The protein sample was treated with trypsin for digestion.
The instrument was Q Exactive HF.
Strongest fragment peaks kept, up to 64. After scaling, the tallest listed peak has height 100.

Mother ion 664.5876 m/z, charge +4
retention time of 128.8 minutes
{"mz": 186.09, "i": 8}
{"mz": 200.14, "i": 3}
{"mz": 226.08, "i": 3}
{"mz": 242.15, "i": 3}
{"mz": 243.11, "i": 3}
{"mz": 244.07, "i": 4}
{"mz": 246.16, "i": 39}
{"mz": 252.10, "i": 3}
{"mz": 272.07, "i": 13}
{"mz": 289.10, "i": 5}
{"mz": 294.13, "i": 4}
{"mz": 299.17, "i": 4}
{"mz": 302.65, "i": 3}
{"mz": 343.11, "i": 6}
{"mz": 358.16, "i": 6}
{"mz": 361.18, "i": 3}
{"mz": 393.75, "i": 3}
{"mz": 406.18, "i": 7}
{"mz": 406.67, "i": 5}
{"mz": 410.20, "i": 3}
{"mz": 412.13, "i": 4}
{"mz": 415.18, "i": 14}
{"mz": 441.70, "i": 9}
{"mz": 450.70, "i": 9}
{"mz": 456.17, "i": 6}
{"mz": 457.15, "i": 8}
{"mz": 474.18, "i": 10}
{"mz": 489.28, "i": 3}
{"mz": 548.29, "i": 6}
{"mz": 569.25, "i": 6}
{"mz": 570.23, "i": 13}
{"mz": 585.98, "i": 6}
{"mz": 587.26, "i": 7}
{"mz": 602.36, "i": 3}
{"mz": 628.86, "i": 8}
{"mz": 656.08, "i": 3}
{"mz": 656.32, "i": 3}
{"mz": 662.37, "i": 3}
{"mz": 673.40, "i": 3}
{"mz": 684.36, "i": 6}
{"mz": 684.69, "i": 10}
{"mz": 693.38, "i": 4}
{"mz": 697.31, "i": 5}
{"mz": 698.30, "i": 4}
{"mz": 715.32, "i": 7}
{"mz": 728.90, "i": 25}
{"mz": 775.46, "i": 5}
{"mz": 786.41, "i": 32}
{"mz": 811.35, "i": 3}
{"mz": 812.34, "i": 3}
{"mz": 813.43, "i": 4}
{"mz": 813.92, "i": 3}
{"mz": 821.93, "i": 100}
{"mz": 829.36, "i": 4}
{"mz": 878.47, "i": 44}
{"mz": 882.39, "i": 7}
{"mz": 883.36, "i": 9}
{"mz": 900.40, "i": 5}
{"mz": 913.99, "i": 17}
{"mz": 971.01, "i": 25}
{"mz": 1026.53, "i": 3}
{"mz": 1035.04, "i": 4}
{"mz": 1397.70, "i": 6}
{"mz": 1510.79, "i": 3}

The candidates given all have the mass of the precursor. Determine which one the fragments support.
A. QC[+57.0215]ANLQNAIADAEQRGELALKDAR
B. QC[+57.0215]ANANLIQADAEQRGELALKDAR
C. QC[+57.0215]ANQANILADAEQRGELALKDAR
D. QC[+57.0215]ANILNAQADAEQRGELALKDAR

Choice A (QC[+57.0215]ANLQNAIADAEQRGELALKDAR). Matches (b and y ions) = 23 for A, 14 for B, 17 for C and 16 for D.

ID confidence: 99%
Ion assignments:
y2: 246.16
y3: 361.18
y4: 489.28
y5: 602.36
y6: 673.40
y7(2+): 393.75
y11(2+): 628.86
y12(2+): 693.38
y13(2+): 728.90
y14(2+): 786.41
y15(2+): 821.93
y15(3+): 548.29
y16(2+): 878.47
y16(3+): 585.98
y17(2+): 913.99
y18(2+): 971.01
y19(2+): 1035.04
b2: 289.10
b4: 474.18
b5: 587.26
b6: 715.32
b7: 829.36
b8: 900.40
y19-17(2+): 1026.53
b2-17: 272.07
b3-17: 343.11
b4-18: 456.17
b4-17: 457.15
b5-18: 569.25
b5-17: 570.23
b6-18: 697.31
b7-18: 811.35
b7-17: 812.34
b8-18: 882.39
int. AN: 186.09
int. LQ: 242.15
int. QN: 243.11
int. ANL: 299.17